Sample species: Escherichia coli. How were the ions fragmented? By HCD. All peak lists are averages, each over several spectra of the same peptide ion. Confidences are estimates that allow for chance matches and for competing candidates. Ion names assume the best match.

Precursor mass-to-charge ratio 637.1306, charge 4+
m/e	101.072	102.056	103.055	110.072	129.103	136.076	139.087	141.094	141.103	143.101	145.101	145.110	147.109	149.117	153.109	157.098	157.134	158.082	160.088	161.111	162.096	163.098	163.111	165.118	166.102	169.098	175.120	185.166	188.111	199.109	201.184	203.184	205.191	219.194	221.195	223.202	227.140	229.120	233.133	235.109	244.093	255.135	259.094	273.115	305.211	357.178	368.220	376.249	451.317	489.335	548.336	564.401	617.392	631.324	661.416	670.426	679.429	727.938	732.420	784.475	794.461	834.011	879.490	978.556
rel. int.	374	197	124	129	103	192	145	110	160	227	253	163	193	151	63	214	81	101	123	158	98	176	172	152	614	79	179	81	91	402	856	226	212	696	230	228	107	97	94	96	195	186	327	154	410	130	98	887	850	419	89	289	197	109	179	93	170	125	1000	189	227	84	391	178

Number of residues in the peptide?
14 amino acid residues.

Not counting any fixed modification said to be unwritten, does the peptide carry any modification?
Yes, the peptide is modified: an iTRAQ 8-plex tag on the N-terminus, an iTRAQ 8-plex tag on K9 and an iTRAQ 8-plex tag on K14.

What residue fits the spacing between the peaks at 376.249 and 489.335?
The residue matching the gap of 113.086 is leucine or isoleucine (L/I), residue mass 113.084.

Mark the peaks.
y1 +K(+304.21) (451.32) | y2 +L (564.40) | y3 +D (679.43) | y4 +D (794.46) | y6 2+ +K(+304.21)I (670.43) | y7 2+ +D (727.94) | y8 2+ +I (784.48) | y9 2+ +V (834.01) | b1 +(+304.21)-A (376.25) | b2 +L (489.34) | b3 +Q (617.39) | b4 +D (732.42) | b5 +F (879.49) | b6 +V (978.56) | y3-H2O (661.42) | int LQD (357.18) | imm Q (101.07) | intact tag (305.21)

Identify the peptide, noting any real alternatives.
- (+304.21)-ALQDFVIDK(+304.21)IDDLK(+304.21) (99%)

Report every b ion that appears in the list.
b1, b2, b3, b4, b5 and b6.

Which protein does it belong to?
Ribosomal silencing factor RsfS (rsfS, P0AAT6), residues 5 to 18.